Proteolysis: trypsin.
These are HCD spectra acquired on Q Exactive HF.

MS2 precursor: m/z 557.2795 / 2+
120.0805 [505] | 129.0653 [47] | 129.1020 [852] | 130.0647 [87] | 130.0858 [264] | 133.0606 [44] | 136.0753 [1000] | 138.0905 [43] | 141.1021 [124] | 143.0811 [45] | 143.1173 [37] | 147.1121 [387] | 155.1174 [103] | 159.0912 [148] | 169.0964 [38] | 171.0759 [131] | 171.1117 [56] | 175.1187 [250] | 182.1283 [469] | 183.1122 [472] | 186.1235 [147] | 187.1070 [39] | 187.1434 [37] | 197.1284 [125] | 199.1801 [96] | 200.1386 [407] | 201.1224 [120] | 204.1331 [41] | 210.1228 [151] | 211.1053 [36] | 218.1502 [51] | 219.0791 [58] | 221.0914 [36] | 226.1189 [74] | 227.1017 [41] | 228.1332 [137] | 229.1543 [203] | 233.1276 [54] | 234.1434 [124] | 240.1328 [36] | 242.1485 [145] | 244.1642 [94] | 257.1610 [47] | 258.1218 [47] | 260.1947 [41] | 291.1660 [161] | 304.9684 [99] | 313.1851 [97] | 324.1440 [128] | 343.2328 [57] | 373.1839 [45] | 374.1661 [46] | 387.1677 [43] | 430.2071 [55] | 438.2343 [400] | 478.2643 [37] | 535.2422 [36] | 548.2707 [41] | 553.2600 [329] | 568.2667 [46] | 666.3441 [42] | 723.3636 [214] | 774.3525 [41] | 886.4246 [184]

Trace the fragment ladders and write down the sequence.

The precursor, m/z 557.2795 with charge state 2+, has neutral mass 1112.544 Da.

Reading the y ions from the C-terminus, with water plus a proton (19.018) as the start:
y1 147.1121: +128.0943 = K
y2 234.1434: +87.0313 = S
y3 291.1660: +57.0226 = G
y4 438.2343: +147.0683 = F
y5 553.2600: +115.0257 = a mass that would fit D
y6 666.3441: +113.0841 = L/I
y7 723.3636: +57.0195 = G
y8 886.4246: +163.0610 = Y
The gap from the last y ion to the whole peptide (MH+) is 227.13, which corresponds to a gap that fits A + R, or L/I + N, or Q + V (order open)

That gives [227.13 Da]YGL[115.0257 Da]FGSK; these steps do not settle the rest. Leu and Ile weigh the same, so both are written L.

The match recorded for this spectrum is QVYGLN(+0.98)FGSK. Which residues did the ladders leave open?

227.13 = QV (calculated 227.127)
115.0257 = N(+0.98) (calculated 115.027)
Total: 1112.550 Da calculated, 1112.544 Da from the precursor.

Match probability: 0.99
Peaks accounted for: 120.0805 (imm. F) | 129.1020 (y(1)-H2O) | 130.0858 (y(1)-NH3) | 136.0753 (imm. Y) | 143.1173 (int(GL-CO)) | 147.1121 (y(1)) | 171.1117 (int(GL)) | 200.1386 (a(2)) | 210.1228 (b(2)-H2O) | 211.1053 (b(2)-NH3) | 221.0914 (int(YG)) | 228.1332 (b(2)) | 234.1434 (y(2)) | 291.1660 (y(3)) | 373.1839 (b(3)-H2O) | 374.1661 (b(3)-NH3) | 430.2071 (b(4)-H2O) | 438.2343 (y(4)) | 535.2422 (y(5)-H2O) | 548.2707 (precursor-H2O(2+)) | 553.2600 (y(5)) | 666.3441 (y(6)) | 723.3636 (y(7)) | 886.4246 (y(8))